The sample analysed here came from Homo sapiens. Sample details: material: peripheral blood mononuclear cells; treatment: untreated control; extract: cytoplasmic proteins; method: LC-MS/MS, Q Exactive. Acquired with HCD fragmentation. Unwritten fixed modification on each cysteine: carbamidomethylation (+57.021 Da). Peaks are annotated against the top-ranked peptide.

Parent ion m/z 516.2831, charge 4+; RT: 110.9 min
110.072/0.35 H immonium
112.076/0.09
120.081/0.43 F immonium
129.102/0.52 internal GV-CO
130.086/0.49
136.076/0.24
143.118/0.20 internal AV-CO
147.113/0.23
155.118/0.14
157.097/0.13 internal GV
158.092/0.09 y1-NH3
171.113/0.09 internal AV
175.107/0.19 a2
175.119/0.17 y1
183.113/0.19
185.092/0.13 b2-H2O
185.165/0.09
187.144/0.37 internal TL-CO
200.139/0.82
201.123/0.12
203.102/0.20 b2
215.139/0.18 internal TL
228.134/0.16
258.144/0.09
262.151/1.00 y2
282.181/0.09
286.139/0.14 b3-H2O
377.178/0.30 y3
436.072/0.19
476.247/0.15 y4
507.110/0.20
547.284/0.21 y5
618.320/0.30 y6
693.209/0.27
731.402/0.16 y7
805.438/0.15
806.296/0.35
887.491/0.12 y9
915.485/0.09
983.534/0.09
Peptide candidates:
  TTTLAFKFQHGVIAAVDSR (confidence 0.99)
Mods: none; Precursor mass error: +1.2 ppm; Protein: Proteasome subunit beta type-8 (PSMB8, P28062); Observed mass: 2061.103 Da; Order not fixed by the main ion series: T3-H10, G11-V12